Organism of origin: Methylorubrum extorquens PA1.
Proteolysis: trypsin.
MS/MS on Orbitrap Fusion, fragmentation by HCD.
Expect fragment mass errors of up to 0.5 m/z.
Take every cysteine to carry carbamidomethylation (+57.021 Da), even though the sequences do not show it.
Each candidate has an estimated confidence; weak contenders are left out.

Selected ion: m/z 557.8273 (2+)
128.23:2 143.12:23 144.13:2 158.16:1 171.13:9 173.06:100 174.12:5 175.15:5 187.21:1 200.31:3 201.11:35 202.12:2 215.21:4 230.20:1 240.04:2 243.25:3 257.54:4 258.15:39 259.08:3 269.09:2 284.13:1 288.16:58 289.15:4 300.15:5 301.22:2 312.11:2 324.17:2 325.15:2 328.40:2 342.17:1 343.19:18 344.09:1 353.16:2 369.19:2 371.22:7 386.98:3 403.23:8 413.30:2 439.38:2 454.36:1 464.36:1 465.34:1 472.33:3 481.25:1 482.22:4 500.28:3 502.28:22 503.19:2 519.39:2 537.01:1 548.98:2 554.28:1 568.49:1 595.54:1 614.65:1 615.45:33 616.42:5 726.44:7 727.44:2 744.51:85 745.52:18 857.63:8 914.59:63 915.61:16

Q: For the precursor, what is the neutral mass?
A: By the relation M = (m/z − 1.00728) × 2, M is 1113.640 Da.

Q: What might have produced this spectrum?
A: SLGIEIVDLR [0.99]

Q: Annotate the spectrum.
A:
173.06: a2
744.51: y6
914.59: y8
288.16: y2
258.15: b3
201.11: b2
615.45: y5
502.28: y4
343.19: a4
745.52: y6 isotope
915.61: y8 isotope
403.23: y3
857.63: y7
726.44: y6-H2O
371.22: b4
175.15: y1
616.42: y5 isotope
482.22: b5-H2O
472.33: a5
500.28: b5
548.98: parent-H2O++
353.16: b4-H2O
503.19: y4 isotope

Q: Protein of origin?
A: Protein HflC (BK022_00530, A0A1S1P5Q4), residues 163 to 172; the same sequence is also encoded elsewhere (other genes: 2).

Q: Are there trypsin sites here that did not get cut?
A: None.